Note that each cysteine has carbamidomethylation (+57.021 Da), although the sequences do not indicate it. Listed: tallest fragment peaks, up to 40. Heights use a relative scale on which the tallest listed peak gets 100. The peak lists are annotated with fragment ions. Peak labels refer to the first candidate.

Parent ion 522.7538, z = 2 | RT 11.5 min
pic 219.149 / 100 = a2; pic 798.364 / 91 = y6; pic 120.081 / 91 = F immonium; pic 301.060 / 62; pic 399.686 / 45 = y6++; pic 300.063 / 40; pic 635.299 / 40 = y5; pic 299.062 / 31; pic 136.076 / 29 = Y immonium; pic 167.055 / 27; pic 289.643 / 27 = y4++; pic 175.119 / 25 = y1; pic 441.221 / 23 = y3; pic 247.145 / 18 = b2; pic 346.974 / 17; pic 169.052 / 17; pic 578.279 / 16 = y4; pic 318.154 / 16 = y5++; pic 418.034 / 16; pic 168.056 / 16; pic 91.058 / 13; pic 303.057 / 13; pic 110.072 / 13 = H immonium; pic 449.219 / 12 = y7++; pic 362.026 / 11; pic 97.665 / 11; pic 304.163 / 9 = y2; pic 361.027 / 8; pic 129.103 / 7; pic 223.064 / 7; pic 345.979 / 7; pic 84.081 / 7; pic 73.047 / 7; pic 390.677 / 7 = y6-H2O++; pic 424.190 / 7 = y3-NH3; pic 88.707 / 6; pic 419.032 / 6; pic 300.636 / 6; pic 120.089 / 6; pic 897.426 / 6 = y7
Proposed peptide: FVYGHHER
Probability correct: 99%
Alternatives: n/a
Modified residues: none | Molecular formula: C48H65N15O12 | Theoretical neutral mass: 1043.4937 Da | Precursor mass error: -0.6 ppm | Matched intensity: 63% | Cleavages seen: 7 of 7 | Measured neutral mass: 1043.493 Da

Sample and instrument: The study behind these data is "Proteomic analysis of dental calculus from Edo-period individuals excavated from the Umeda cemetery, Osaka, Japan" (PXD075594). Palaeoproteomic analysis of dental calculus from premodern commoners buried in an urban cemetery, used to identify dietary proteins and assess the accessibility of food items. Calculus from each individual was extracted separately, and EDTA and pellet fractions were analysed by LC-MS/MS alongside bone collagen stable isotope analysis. Proteolysis was carried out with trypsin. Spectra were recorded on Q Exactive Plus using HCD fragmentation.